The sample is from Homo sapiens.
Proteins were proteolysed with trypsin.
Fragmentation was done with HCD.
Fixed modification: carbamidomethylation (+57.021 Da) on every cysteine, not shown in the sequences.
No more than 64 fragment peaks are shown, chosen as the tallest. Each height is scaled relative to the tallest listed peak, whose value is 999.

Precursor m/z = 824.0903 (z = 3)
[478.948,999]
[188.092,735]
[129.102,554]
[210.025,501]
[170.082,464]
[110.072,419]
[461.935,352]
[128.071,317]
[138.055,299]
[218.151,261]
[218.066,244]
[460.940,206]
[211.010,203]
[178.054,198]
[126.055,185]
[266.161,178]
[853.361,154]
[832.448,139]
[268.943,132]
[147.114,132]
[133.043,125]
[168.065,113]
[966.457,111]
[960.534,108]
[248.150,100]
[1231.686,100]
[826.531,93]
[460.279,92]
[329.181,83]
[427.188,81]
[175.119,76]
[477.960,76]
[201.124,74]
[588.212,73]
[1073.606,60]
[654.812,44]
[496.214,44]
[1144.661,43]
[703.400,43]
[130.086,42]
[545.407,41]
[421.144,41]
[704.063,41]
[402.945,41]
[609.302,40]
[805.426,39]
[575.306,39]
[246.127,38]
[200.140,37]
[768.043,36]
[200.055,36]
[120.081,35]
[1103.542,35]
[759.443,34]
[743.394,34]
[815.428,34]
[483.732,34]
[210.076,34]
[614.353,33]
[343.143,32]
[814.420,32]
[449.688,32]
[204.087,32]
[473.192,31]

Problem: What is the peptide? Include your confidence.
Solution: HKDDIEDICISAIKEKDIEAK
Certainty: 99%

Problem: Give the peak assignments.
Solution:
110.072 → Imm-H
129.102 → y1-H2O
130.086 → y1-NH3
133.043 → Imm-C(cam)
147.114 → y1
200.140 → y2-H2O
201.124 → y2-NH3
218.151 → y2
248.150 → b2-H2O
266.161 → b2
329.181 → y3-H2O
427.188 → b7(2+)
460.279 → y4
473.192 → int(DDIE)
483.732 → b8(2+)
496.214 → b4
575.306 → y5
609.302 → b5
703.400 → y6
815.428 → y7-NH3
832.448 → y7
853.361 → b7
960.534 → y8
966.457 → b8
1144.661 → y10
1231.686 → y11